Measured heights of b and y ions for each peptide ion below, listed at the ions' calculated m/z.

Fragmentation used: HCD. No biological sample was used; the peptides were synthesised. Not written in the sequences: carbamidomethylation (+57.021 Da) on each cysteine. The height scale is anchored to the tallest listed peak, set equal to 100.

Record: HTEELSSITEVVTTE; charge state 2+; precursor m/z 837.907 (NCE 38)
148.060/73% "y1"
239.114/52% "b2"
249.108/100% "y2"
350.156/20% "y3"
368.156/13% "b3"
497.199/51% "b4"
499.743/35% "b9++"
564.264/8% "b10++"
610.283/63% "b5"
697.315/49% "b6"
784.347/84% "b7"
897.431/49% "b8"
998.479/24% "b9"
1127.521/75% "b10"
1226.590/24% "b11"
1325.658/6% "b12"

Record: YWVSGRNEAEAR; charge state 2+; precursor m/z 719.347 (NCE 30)
175.119/30% "y1"
246.156/100% "y2"
350.150/42% "b2"
446.236/17% "y4"
449.218/2% "b3"
451.726/2% "y8++"
495.242/2% "y9++"
544.776/5% "y10++"
575.278/2% "y5"
637.815/4% "y11++"
689.321/11% "y6"
749.373/3% "b6"
992.458/19% "b8"
1063.496/8% "b9"
1192.538/75% "b10"
1263.575/16% "b11"

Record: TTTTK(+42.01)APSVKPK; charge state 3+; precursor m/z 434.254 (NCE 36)
147.113/12% "y1"
203.103/40% "b2"
244.166/81% "y2"
304.150/1% "b3"
328.211/26% "y6++"
372.261/30% "y3"
405.198/3% "b4"
448.782/3% "y8++"
471.329/13% "y4"
499.306/2% "y9++"
558.361/34% "y5"
655.414/100% "y6"
726.451/35% "y7"
896.556/12% "y8"
997.604/2% "y9"

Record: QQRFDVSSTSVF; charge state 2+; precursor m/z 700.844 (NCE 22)
166.086/36% "y1"
265.155/56% "y2"
352.187/12% "y3"
431.214/4% "b7++"
453.234/8% "y4"
474.730/12% "b8++"
525.254/28% "b9++"
540.266/8% "y5"
568.770/100% "b10++"
618.304/64% "b11++"
627.298/8% "y6"
675.321/12% "b5"
774.389/44% "b6"
861.421/28% "b7"
948.453/24% "b8"
1049.501/40% "b9"
1136.533/76% "b10"
1144.563/4% "y10"
1235.601/20% "b11"

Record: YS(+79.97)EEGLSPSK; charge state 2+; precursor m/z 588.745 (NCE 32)
147.113/12% "y1"
234.145/16% "y2"
331.069/8% "b2"
331.198/100% "y3"
418.230/57% "y4"
531.314/5% "y5"
588.335/59% "y6"
717.378/37% "y7"
846.420/19% "y8"
1013.419/9% "y9"

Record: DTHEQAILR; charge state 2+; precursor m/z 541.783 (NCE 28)
175.119/10% "y1"
217.082/2% "b2"
288.203/7% "y2"
354.141/16% "b3"
401.287/5% "y3"
433.746/100% "y7++"
472.324/13% "y4"
483.183/13% "b4"
484.270/40% "y8++"
600.383/29% "y5"
611.242/6% "b5"
682.279/5% "b6"
729.425/47% "y6"
795.363/5% "b7"
866.484/8% "y7"
908.447/2% "b8"

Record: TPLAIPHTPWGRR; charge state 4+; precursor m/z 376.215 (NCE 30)
130.085/1% "y3+++"
175.119/25% "y1"
199.108/4% "b2"
303.832/4% "y7+++"
336.190/43% "y5++"
383.229/1% "b4"
386.714/26% "y6++"
388.242/2% "y3"
435.251/2% "y11+++"
455.244/20% "y7++"
503.770/100% "y8++"
560.312/14% "y9++"
574.321/4% "y4"
595.831/33% "y10++"
652.373/13% "y11++"
671.374/12% "y5"
772.421/5% "y6"
1006.533/1% "y8"

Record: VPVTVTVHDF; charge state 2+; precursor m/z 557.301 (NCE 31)
197.128/85% "b2"
281.113/7% "y2"
296.197/7% "b3"
397.245/6% "b4"
418.172/60% "y3"
507.766/74% "y9++"
517.241/11% "y4"
597.361/11% "b6"
618.288/24% "y5"
717.357/26% "y6"
818.404/100% "y7"
917.473/41% "y8"
1014.525/10% "y9"

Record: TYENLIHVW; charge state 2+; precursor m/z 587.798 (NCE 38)
205.097/28% "y1"
265.118/74% "b2"
304.166/26% "y2"
394.161/8% "b3"
441.224/100% "y3"
508.204/4% "b4"
554.309/17% "y4"
621.288/9% "b5"
667.393/6% "y5"
734.372/2% "b6"
781.436/13% "y6"
871.431/3% "b7"
910.478/16% "y7"
1073.542/1% "y8"

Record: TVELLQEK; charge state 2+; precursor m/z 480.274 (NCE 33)
147.113/23% "y1"
201.123/46% "b2"
259.153/2% "y4++"
276.155/16% "y2"
330.166/9% "b3"
404.214/21% "y3"
443.250/2% "b4"
517.298/31% "y4"
630.382/32% "y5"
759.425/100% "y6"
858.493/6% "y7"

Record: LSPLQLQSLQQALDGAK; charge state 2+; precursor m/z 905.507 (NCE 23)
147.113/2% "y1"
275.171/4% "y3"
298.176/1% "b3"
390.198/4% "y4"
411.260/2% "b4"
503.282/2% "y5"
539.319/5% "b5"
574.320/3% "y6"
652.403/7% "b6"
700.381/3% "y13++"
702.378/3% "y7"
780.461/6% "b7"
805.449/100% "y15++"
830.437/6% "y8"
848.965/5% "y16++"
867.493/2% "b8"
943.521/3% "y9"
980.578/3% "b9"
1030.553/13% "y10"
1108.636/2% "b10"
1158.611/12% "y11"
1236.695/2% "b11"
1271.695/11% "y12"
1307.732/2% "b12"
1399.754/5% "y13"
1420.816/2% "b13"
1535.843/2% "b14"

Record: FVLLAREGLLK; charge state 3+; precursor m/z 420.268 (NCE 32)
147.113/59% "y1"
247.144/25% "b2"
260.197/23% "y2"
393.745/8% "y7++"
430.302/4% "y4"
450.287/34% "y8++"
506.829/100% "y9++"
556.364/18% "y10++"
559.345/1% "y5"
715.446/4% "y6"
786.483/30% "y7"
899.567/25% "y8"
1012.651/3% "y9"

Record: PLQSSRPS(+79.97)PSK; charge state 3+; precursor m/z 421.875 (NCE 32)
147.113/100% "y1"
211.144/90% "b2"
234.145/42% "y2"
331.198/86% "y3"
335.188/15% "b6++"
463.211/25% "y8++"
527.240/12% "y9++"
583.782/41% "y10++"
595.249/16% "y5"
669.368/6% "b6"
751.350/7% "y6"
838.382/13% "y7"
925.414/45% "y8"